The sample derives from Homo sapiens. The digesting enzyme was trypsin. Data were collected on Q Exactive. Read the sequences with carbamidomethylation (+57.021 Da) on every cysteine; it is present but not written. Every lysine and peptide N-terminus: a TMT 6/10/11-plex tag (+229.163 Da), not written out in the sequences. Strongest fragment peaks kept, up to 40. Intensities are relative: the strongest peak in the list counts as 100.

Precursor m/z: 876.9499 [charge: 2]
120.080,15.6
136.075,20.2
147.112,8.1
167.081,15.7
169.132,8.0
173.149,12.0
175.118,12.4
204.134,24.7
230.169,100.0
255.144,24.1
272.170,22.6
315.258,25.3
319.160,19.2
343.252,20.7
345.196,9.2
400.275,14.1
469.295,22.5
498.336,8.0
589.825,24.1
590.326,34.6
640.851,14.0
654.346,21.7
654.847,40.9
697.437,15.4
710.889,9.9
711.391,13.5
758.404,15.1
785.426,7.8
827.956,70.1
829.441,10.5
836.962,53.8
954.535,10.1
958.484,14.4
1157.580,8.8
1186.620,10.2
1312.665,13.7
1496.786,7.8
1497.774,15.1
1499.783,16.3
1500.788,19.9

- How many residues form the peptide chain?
  It contains 14 residues.

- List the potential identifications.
  IGS[Phospho]MTGAEQALLPR 99%

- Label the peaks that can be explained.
  - y1, 175.12
- cleaved tag, 230.17
- y2-NH3, 255.14
- y2, 272.17
- a1, 315.26
- b1, 343.25
- b2, 400.28
- b3-H3PO4, 469.30
- y4, 498.34
- y6, 697.44
- b6-H3PO4, 758.40
- parent-H3PO4 2+, 827.96
- b7-H3PO4, 829.44
- y9, 954.54
- b8-H3PO4, 958.48
- b10-H3PO4, 1157.58
- y11, 1186.62
- y13-H3PO4, 1312.67

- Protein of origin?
  Anion exchange protein 2 (SLC4A2, P04920), residues 241 to 254.